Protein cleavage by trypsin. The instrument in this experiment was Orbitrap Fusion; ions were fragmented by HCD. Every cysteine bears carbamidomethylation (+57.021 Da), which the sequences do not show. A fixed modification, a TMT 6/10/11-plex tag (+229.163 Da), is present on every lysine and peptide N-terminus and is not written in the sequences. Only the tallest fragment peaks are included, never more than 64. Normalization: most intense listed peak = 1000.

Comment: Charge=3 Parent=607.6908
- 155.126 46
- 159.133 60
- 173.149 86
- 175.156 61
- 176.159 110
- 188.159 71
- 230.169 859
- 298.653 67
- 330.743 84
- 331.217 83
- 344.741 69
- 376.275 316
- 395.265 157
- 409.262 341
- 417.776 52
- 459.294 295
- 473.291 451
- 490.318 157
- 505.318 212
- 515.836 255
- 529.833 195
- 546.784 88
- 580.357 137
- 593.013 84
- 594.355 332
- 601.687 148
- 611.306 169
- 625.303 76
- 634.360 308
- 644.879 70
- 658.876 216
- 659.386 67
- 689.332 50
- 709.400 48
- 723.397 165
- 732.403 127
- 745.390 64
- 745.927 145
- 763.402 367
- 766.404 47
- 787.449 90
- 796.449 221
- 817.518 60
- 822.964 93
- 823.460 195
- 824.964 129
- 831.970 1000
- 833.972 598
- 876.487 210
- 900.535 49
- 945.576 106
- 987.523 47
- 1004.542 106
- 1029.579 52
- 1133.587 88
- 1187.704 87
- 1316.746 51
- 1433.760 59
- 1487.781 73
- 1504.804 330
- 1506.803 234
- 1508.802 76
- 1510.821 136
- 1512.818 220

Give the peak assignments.
tag ion: 230.169
b1: 331.217
b2^2: 344.741
y1: 376.275
b3^2: 409.262
b4^2: 473.291
y2: 505.318
b5^2: 529.833
b6^2: 594.355
prec-H2O^3: 601.687
y3: 634.360
b7^2: 658.876
b8^2: 723.397
y4-H2O: 745.390
y8^2: 745.927
y4: 763.402
b3: 817.518
y5: 876.487
b4: 945.576
y6-NH3: 987.523
y6: 1004.542
y7: 1133.587
b6: 1187.704
b7: 1316.746

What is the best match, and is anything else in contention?
1. TKEQLEEEK (confidence 0.99)